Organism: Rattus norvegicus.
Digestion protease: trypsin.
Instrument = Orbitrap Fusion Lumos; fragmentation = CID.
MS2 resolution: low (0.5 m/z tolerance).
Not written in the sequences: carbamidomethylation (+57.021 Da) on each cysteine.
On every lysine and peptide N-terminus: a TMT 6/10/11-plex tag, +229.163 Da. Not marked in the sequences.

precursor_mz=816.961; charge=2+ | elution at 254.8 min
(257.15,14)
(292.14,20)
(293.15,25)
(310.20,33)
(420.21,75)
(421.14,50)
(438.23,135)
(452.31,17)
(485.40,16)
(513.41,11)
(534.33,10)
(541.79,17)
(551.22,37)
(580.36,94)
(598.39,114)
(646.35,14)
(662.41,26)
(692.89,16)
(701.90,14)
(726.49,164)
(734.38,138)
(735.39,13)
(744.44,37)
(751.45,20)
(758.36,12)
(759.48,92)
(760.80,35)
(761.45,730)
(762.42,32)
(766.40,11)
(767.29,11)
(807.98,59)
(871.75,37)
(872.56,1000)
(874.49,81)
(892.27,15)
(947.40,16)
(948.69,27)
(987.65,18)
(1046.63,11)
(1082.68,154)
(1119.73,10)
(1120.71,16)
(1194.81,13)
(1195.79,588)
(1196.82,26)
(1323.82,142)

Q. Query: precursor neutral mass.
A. By the relation M = (m/z − 1.00728) × 2, M is 1631.907 Da.

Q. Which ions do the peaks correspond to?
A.
310.20 y2 +QY
438.23 y3 +Q
551.22 y4 +I
761.45 y6 +PL
874.49 y7 +L
759.48 b4
872.56 b5 +L
1082.68 b7 +PL
1195.79 b8 +I
1323.82 b9 +Q
292.14 y2-H2O
293.15 y2-NH3
420.21 y3-H2O
744.44 y6-NH3
807.98 prec-H2O++
762.42 y6 13C
1196.82 b8 13C

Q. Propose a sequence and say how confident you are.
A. WTELLPLIQQY
Match probability: 0.99

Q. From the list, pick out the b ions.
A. b4, b5, b7, b8 and b9.

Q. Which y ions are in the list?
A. y2, y3, y4, y6 and y7.

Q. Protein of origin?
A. Ribonuclease inhibitor (Rnh1, P29315), residues 15 to 25.

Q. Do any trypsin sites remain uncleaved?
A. Zero.